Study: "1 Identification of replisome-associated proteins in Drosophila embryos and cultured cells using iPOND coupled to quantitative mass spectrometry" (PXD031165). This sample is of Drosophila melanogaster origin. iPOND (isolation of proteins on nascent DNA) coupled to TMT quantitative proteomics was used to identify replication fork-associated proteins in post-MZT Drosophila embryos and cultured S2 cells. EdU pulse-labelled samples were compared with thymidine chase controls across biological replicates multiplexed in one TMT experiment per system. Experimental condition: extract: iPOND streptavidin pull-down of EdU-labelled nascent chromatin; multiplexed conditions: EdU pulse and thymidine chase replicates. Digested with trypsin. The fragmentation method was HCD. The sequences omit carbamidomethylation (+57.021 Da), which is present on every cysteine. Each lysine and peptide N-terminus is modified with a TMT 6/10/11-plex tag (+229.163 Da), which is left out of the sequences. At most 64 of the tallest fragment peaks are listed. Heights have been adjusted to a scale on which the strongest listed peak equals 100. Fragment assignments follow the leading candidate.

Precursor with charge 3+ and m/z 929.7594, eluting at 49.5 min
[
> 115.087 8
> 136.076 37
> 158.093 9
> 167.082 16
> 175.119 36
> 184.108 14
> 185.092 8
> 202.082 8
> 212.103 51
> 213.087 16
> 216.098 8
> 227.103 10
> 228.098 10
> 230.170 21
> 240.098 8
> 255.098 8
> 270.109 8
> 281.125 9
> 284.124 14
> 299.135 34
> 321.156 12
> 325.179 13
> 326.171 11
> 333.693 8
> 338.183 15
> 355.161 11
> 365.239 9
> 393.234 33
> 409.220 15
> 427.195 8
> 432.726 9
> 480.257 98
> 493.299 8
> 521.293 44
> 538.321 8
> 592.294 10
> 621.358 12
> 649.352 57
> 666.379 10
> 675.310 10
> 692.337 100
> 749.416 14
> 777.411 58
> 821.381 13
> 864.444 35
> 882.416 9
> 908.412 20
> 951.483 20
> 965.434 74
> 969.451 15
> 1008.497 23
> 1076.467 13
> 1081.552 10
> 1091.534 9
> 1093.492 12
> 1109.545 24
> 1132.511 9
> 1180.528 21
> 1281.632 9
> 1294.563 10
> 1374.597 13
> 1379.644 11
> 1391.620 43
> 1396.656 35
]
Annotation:
175.119 y1 +R
338.183 y2 +Y
409.220 y3 +A
480.257 y4 +A
692.337 y6 +PD
821.381 y7 +E
908.412 y8 +S
965.434 y9 +G
1093.492 y10 +Q
1180.528 y11 +S
1294.563 y12 +N
1391.620 y13 +P
393.234 b1 +Y
521.293 b2 +Q
649.352 b3 +Q
777.411 b4 +Q
864.444 b5 +S
951.483 b6 +S
1008.497 b7 +G
1109.545 b8 +T
1281.632 b10 +AT
1396.656 b11 +D
158.093 y1-NH3
321.156 y2-NH3
675.310 y6-NH3
1076.467 y10-NH3
1374.597 y13-NH3
1091.534 b8-H2O
365.239 a1
493.299 a2
621.358 a3
749.416 a4
1081.552 a8
184.108 PN-CO internal
185.092 DP-CO internal
202.082 NS internal
212.103 PN internal
213.087 DP internal
216.098 QS internal
227.103 EP internal
281.125 PNS-H2O internal
284.124 PDA internal
299.135 PNS internal
355.161 PDAA internal
427.195 PNSQ internal
136.076 Y immonium
230.170 cleaved tag
Match: YQQQSSGTATDPNSQGSEPDAAYR (prob. 0.99)
Mods: only the fixed ones
Calculated monoisotopic mass: 2786.2582 Da
Mass error: -0.7 ppm
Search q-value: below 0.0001
Source protein: IP06473p (Dmel\CG14130, Q9VTP1)
Location: 168-191
Organism: Drosophila melanogaster
Observed mass: 2786.256 Da